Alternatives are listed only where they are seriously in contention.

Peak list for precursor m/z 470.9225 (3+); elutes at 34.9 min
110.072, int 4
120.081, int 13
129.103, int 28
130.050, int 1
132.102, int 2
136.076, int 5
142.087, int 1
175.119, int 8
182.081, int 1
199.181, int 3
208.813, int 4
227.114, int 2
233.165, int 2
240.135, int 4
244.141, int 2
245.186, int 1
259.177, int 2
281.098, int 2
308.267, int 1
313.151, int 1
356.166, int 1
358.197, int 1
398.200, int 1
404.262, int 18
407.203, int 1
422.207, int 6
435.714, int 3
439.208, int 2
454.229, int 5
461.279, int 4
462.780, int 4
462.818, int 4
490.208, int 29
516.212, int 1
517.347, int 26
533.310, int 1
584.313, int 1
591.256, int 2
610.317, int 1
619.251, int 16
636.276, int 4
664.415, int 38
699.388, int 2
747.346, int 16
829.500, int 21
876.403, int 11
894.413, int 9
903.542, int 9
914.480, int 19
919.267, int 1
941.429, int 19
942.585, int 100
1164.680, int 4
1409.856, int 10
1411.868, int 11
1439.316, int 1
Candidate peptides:
1. SRMDEKFLTKR	secure
PTMs: none
Calculated mass: 1409.7449 Da
Mass error: +0.5 ppm
Matched intensity: 42%
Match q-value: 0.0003
Source protein: Centrosome-associated protein 350 (CEP350, Q5VT06)
Protein positions: 1851-1861
Taxon: Homo sapiens
Explained peaks:
110.072, int 4 ?
120.081, int 13 F immonium
129.103, int 28 ?
130.050, int 1 ?
132.102, int 2 ?
136.076, int 5 ?
142.087, int 1 ?
175.119, int 8 y1
182.081, int 1 ?
199.181, int 3 ?
208.813, int 4 ?
227.114, int 2 b2-NH3
233.165, int 2 ?
240.135, int 4 ?
244.141, int 2 b2
245.186, int 1 ?
259.177, int 2 y4²⁺
281.098, int 2 ?
308.267, int 1 ?
313.151, int 1 ?
356.166, int 1 ?
358.197, int 1 ?
398.200, int 1 ?
404.262, int 18 y3
407.203, int 1 ?
422.207, int 6 ?
435.714, int 3 ?
439.208, int 2 ?
454.229, int 5 ?
461.279, int 4 y7²⁺
462.780, int 4 ?
462.818, int 4 ?
490.208, int 29 b4
516.212, int 1 ?
517.347, int 26 y4
533.310, int 1 ?
584.313, int 1 y9²⁺
591.256, int 2 a5
610.317, int 1 b10-NH3²⁺
619.251, int 16 b5
636.276, int 4 ?
664.415, int 38 y5
699.388, int 2 ?
747.346, int 16 b6
829.500, int 21 ?
876.403, int 11 b7-H2O
894.413, int 9 b7
903.542, int 9 y7-H2O
914.480, int 19 ?
919.267, int 1 ?
941.429, int 19 ?
942.585, int 100 ?
1164.680, int 4 ?
1409.856, int 10 ?
1411.868, int 11 ?
1439.316, int 1 ?

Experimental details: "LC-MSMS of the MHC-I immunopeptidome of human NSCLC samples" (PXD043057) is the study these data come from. The analysed material came from Homo sapiens. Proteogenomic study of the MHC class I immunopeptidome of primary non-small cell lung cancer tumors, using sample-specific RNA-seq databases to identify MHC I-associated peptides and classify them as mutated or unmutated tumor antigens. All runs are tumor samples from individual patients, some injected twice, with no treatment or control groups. Experimental condition: material: lung tumor tissue; clinical group: non-small cell lung carcinoma; extract: MHC class I immunoprecipitation (W6/32), eluted peptides. These peptides were analyzed without prior protease digestion. For these measurements the instrument was orbitrap.